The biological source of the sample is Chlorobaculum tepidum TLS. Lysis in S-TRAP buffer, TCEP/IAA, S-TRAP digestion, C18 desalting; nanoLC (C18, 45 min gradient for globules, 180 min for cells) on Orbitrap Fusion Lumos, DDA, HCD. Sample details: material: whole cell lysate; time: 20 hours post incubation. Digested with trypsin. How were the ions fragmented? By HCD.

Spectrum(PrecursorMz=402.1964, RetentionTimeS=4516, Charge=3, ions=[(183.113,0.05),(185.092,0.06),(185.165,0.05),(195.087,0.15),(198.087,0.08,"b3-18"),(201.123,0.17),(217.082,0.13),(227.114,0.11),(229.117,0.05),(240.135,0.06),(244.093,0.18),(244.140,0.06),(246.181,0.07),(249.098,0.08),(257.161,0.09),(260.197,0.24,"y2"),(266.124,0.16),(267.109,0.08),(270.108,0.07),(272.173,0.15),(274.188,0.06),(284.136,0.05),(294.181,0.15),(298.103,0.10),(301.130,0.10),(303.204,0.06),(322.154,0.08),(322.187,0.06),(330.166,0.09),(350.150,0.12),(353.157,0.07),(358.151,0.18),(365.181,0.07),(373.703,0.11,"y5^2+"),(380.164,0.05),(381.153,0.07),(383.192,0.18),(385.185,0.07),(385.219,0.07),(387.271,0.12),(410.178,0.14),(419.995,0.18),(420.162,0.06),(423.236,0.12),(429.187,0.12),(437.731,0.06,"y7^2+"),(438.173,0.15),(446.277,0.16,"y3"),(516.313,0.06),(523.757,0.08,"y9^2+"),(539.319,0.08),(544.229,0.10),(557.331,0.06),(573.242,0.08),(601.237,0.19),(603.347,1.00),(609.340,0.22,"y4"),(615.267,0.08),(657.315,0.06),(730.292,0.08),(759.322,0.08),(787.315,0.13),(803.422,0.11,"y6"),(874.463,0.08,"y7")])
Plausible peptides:
- SAGDAGHYWLK (confident)
Modifications: none
Elemental formula: C55H77N15O16
Theoretical neutral mass: 1203.5673 Da
Bonds covered: 7 of 10
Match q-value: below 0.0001
Taxon: Chlorobaculum tepidum
Measured neutral mass: 1203.567 Da